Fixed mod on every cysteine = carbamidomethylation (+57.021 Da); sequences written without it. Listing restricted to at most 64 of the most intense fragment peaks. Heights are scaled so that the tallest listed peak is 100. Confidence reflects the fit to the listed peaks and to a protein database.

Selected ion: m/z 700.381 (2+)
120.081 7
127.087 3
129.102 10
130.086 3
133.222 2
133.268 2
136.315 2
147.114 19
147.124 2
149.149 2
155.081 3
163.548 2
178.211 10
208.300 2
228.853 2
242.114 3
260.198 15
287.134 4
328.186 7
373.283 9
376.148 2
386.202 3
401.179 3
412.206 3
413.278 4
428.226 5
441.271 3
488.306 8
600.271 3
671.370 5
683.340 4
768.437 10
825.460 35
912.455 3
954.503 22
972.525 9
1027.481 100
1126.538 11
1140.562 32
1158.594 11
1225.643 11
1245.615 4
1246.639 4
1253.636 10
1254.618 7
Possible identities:
1) GRDVPGTSAADLLK | 90%
Modified residues: none; Molecular formula: C59H102N18O21; Calculated mass: 1398.7467 Da; Explained intensity: 56%; Measured neutral mass: 1398.747 Da
Labelled peaks:
120.081 7 n/a
127.087 3 internal-PG-CO
129.102 10 y1-H2O
130.086 3 y1-NH3
133.222 2 n/a
133.268 2 n/a
136.315 2 n/a
147.114 19 y1
147.124 2 n/a
149.149 2 n/a
155.081 3 internal-PG
163.548 2 n/a
178.211 10 n/a
208.300 2 n/a
228.853 2 n/a
242.114 3 n/a
260.198 15 y2
287.134 4 n/a
328.186 7 n/a
373.283 9 y3
376.148 2 n/a
386.202 3 n/a
401.179 3 n/a
412.206 3 b9-H2O++
413.278 4 n/a
428.226 5 b4
441.271 3 n/a
488.306 8 y4
600.271 3 n/a
671.370 5 n/a
683.340 4 b7
768.437 10 n/a
825.460 35 n/a
912.455 3 b10
954.503 22 n/a
972.525 9 y10
1027.481 100 b11
1126.538 11 n/a
1140.562 32 b12
1158.594 11 n/a
1225.643 11 n/a
1245.615 4 n/a
1246.639 4 n/a
1253.636 10 b13
1254.618 7 n/a

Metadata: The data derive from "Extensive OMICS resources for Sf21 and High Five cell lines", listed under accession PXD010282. The study's record names Spodoptera frugiperda and Trichoplusia ni. Experimental condition: strain: High Five; material: cells; extract: tryptic peptides, high pH reversed-phase prefractionated; method: MaxQuant Andromeda peak list, HCD FTMS. The proteins had been digested by trypsin. Peaks come from MaxQuant's processed lists, in which most multiply charged fragments are given as 1+.